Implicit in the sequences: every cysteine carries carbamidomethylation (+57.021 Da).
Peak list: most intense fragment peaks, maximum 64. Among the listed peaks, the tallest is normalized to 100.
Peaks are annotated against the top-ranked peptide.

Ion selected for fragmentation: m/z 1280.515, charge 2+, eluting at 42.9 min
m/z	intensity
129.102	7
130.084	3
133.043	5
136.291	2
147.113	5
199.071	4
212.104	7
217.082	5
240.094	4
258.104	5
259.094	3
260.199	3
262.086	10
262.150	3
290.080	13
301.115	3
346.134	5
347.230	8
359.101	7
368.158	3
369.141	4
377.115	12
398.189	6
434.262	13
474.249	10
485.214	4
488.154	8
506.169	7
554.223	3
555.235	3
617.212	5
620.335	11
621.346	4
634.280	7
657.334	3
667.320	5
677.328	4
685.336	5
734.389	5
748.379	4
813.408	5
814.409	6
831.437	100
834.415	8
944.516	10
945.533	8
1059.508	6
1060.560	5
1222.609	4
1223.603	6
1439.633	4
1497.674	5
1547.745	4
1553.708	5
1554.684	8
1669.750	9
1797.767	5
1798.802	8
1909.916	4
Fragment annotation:
* 147.113 = y1 +K
* 260.199 = y2 +L
* 347.230 = y3 +S
* 434.262 = y4 +S
* 620.335 = y5 +W
* 734.389 = y6 +N
* 831.437 = y7 +P
* 944.516 = y8 +I
* 1222.609 = y10 +YD
* 1553.708 = y14
* 1797.767 = y16 +ED
* 290.080 = b2 +CE
* 377.115 = b3 +S
* 129.102 = y1-H2O
* 130.084 = y1-NH3
* 814.409 = y7-NH3
* 359.101 = b3-H2O
* 488.154 = b4-H2O
* 133.043 = a1
* 262.086 = a2
* 199.071 = internal-ES-H2O
* 212.104 = internal-PN
* 217.082 = internal-ES
* 259.094 = internal-EE
* 485.214 = internal-PNWS
* 685.336 = internal-PNWSSL
Match: CESEEQEDGGGCYDIPNWSSLK
How sure: 0.99
Mods: only the fixed ones
Formula: C105H154N28O43S2
Theoretical neutral mass: 2559.0166 Da
Matched intensity: 62%
Backbone bonds with an ion: 13 of 21
Protein: Glycogen debranching enzyme (Agl, F8VPN4)
Location: 911-932
Species: Mus musculus
Precursor neutral mass: 2559.015 Da

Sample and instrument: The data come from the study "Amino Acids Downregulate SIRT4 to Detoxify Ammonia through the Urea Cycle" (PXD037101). Species: Mus musculus. Sample conditions: material: liver; extract: carbamyl-lysine peptide immunoenrichment. enzyme=trypsin. Tandem mass spectra were obtained on Orbitrap Fusion Lumos by means of HCD fragmentation.